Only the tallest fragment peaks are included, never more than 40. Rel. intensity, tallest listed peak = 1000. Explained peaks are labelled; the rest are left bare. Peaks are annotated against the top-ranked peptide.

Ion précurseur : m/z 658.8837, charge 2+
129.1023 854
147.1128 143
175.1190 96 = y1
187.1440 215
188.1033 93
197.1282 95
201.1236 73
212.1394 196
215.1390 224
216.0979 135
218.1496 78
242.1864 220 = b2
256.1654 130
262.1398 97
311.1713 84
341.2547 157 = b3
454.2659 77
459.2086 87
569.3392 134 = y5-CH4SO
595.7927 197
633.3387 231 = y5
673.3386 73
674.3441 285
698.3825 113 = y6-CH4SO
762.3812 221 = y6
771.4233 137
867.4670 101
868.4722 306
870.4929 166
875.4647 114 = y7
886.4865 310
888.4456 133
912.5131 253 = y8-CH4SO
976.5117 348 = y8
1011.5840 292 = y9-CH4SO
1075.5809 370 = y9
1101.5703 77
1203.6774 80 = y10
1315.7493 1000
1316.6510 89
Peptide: LKVTIEPTM[Oxidation]LR
Reliability: high
Modifications: oxidation on M9
Calculated mass: 1315.7534 Da
Share of listed intensity explained: 33%
Protein's organism: Candidatus Nitrosocaldus
Precursor neutral mass: 1315.753 Da
Order not fixed by the main ion series: P7-L10

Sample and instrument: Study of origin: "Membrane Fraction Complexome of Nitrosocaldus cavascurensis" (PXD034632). Sample from Candidatus Nitrosocaldus cavascurensis. The sample: material: cell membrane fraction; medium: freshwater medium with 1 mM ammonium chloride and 1 mM pyruvate; setting: bioreactor batch culture at 68 °C, pH 7.0; extract: n-dodecyl-beta-D-maltoside solubilized membrane proteins, blue-native PAGE gel bands. Proteolysis: trypsin. Which instrument? Q Exactive HF. Processing: isotope clusters collapsed and converted to charge 1; other peaks left as measured.